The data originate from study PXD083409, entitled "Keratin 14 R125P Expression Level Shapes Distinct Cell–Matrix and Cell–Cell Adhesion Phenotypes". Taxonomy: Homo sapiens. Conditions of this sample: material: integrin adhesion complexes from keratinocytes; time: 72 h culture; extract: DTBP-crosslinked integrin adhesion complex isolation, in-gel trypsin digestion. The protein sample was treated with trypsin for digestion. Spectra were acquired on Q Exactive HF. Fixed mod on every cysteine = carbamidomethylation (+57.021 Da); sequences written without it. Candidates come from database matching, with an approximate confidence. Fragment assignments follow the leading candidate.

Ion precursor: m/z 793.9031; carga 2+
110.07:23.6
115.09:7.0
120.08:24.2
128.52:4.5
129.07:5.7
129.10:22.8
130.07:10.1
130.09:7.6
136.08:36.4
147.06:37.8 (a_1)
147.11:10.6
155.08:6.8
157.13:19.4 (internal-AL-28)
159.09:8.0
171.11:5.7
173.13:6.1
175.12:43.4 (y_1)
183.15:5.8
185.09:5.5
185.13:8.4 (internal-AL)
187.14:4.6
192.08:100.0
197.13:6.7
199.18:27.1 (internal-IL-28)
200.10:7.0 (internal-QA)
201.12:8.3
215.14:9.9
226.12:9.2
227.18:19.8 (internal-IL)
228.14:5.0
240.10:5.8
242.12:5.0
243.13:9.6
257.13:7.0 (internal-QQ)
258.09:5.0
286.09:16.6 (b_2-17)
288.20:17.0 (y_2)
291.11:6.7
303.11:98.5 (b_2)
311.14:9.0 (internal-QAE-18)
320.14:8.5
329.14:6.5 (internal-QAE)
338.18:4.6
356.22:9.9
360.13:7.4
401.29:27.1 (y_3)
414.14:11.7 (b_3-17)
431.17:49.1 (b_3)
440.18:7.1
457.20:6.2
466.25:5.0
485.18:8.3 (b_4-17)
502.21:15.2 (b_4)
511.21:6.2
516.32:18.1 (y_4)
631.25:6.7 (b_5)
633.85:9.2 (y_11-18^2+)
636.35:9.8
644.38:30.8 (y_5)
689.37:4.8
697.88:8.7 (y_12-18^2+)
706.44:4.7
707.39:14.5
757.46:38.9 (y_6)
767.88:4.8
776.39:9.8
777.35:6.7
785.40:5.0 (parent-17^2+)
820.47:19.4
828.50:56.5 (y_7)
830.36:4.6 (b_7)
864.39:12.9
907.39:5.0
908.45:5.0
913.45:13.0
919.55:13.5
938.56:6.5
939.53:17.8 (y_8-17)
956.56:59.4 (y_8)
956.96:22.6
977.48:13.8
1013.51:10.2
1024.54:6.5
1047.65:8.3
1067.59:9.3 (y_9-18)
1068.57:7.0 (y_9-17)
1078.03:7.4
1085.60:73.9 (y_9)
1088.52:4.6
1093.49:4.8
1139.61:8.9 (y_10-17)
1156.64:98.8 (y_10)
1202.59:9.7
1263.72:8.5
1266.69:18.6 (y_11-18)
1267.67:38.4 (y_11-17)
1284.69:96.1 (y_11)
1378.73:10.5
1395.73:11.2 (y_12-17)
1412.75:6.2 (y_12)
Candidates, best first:
1. [Carbamyl]-MQQAEQALQDILR, probability 80%
Neutral mass: 1585.792 Da